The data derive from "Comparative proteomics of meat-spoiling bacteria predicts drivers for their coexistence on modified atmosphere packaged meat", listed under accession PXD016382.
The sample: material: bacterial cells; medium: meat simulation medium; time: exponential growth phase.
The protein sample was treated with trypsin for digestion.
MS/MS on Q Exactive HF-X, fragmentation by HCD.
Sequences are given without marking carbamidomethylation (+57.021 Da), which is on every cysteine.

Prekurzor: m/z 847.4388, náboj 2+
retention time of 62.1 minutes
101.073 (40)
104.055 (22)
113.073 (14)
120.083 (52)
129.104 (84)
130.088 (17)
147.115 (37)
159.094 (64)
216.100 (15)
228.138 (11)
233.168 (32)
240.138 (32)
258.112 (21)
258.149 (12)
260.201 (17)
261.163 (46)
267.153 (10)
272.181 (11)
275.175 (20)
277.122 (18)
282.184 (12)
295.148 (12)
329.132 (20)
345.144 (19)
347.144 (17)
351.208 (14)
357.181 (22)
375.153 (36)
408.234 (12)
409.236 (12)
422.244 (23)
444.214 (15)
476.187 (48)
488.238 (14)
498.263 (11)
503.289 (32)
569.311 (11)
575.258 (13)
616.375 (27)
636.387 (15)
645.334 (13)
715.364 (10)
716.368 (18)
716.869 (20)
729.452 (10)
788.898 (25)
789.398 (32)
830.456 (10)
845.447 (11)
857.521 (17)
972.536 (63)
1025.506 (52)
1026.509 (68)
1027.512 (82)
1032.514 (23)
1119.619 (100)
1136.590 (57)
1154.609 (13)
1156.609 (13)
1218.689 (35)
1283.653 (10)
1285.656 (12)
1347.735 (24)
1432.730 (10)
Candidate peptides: {"MSQEVFDQILNEIK": 0.99}
PTMs: none
Mass error: +14.0 ppm
Species: Carnobacterium maltaromaticum
Measured neutral mass: 1692.863 Da
Residues whose order the peaks leave open: M1-Q3, F6-D7, Q8-I9, N11-E12
Peaks accounted for:
y9: 1119.619
y1-H2O: 129.104
immonium F: 120.083
b4: 476.187
immonium Q: 101.073
y1: 147.115
y10: 1218.689
y4: 503.289
y5: 616.375
y11: 1347.735
int QEV: 357.181
immonium M: 104.055
b3-H2O: 329.132
int SQE: 345.144
b3: 347.144
y1-NH3: 130.088
y7: 857.521
y2: 260.201
int SQEV: 444.214
b5: 575.258